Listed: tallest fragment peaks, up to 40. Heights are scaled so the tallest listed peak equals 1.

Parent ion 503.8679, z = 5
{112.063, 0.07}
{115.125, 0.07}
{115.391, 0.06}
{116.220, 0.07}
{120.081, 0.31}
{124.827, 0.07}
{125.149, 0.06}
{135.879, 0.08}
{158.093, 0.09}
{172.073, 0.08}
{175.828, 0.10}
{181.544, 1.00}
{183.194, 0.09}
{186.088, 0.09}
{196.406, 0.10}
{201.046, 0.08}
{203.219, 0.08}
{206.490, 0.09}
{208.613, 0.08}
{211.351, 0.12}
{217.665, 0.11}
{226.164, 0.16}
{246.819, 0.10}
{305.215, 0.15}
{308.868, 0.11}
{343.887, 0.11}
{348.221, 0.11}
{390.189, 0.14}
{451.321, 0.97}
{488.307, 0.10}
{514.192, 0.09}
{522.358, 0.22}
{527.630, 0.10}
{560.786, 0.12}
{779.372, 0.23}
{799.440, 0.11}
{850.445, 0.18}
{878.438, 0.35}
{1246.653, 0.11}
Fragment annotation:
451.321,y1 +K[+304.2071]
226.164,y1++
522.358,y2 +A
779.372,b7
390.189,b7++
878.438,b8 +V
560.786,b10++ +LE
850.445,a8
120.081,F immonium
305.215,whole tag
Top hit: LGEHNIDVLEGNEQFINAAK[+304.2071], very likely, 90%
Modified residues: a TMTpro tag on K20 | Matched intensity: 45% | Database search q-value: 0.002 | Organism: Sus scrofa

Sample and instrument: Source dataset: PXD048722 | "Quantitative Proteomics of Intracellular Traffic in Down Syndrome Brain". The sample was obtained from Mus musculus. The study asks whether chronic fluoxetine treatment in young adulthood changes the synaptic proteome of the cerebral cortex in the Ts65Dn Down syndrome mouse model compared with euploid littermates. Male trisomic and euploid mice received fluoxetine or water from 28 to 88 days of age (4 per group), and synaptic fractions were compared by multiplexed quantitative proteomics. The digest was prepared with trypsin. Acquisition was done on Orbitrap Fusion.